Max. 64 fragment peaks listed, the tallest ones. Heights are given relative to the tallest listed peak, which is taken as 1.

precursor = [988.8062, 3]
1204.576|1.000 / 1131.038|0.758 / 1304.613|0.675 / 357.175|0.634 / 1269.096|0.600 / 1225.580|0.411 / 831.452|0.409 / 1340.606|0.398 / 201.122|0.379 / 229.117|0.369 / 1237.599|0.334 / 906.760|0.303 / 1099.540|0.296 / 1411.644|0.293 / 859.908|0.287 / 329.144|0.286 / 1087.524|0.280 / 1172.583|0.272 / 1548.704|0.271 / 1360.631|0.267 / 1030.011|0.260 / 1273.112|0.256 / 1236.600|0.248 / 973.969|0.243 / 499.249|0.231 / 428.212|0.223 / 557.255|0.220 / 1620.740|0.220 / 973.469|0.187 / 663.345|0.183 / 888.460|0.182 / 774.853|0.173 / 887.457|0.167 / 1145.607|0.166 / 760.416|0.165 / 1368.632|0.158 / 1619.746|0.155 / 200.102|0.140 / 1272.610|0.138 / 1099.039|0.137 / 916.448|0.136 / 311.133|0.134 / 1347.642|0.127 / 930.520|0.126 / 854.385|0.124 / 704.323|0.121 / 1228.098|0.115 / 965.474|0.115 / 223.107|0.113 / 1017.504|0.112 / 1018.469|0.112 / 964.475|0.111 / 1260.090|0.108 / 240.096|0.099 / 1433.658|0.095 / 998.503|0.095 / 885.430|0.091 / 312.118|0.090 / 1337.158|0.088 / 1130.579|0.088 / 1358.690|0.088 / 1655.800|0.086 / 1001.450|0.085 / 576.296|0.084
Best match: VEQAEFSDLNLVAHAN[Deamidated]GGFSVDM[Oxidation]EVLR
Estimated confidence: 0.99
Alternative assignments: -
Modified residues: deamidation on N16 and oxidation on M23
Chemical formula: C128H198N34O45S
Mass error: -0.1 ppm
Explained intensity: 73%
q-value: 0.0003
Organism: Homo sapiens
Measured neutral mass: 2963.397 Da
Marked peaks: 663.345 -> y(5); 964.475 -> y(8); 1225.580 -> y(11); 1340.606 -> y(12); 1411.644 -> y(13); 1548.704 -> y(14); 774.853 -> y(14)++; 1619.746 -> y(15); 859.908 -> y(16)++; 916.448 -> y(17)++; 973.469 -> y(18)++; 1030.011 -> y(19)++; 1087.524 -> y(20)++; 1131.038 -> y(21)++; 1204.576 -> y(22)++; 1269.096 -> y(23)++; 1304.613 -> y(24)++; 1368.632 -> y(25)++; 229.117 -> b(2); 357.175 -> b(3); 428.212 -> b(4); 557.255 -> b(5); 704.323 -> b(6); 1347.642 -> y(13)-CH4SO; 1099.039 -> y(21)-CH4SO++; 1172.583 -> y(22)-CH4SO++; 1260.090 -> y(23)-H2O++; 1272.610 -> y(24)-CH4SO++; 1001.450 -> b(9)-H2O; 201.122 -> a(2); 200.102 -> int(QA); 311.133 -> int(EQA-H2O); 329.144 -> int(EQA); 965.474 -> y(8) M+1; 973.969 -> y(18)++ M+1; 1099.540 -> y(21)-CH4SO++ M+1; 1273.112 -> y(24)-CH4SO++ M+1; 1620.740 -> y(15) M+1

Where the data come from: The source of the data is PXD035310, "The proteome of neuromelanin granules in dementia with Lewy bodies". The sample was obtained from Homo sapiens. Exploratory study of the proteome of neuromelanin granules and the surrounding substantia nigra tissue, isolated by laser microdissection from post-mortem brains of dementia with Lewy bodies cases and healthy controls. Global label-free data-dependent proteomics was validated by targeted parallel reaction monitoring. Digestion of the proteins employed trypsin. The fragmentation method was HCD, and the measurements were made on Orbitrap Fusion Lumos.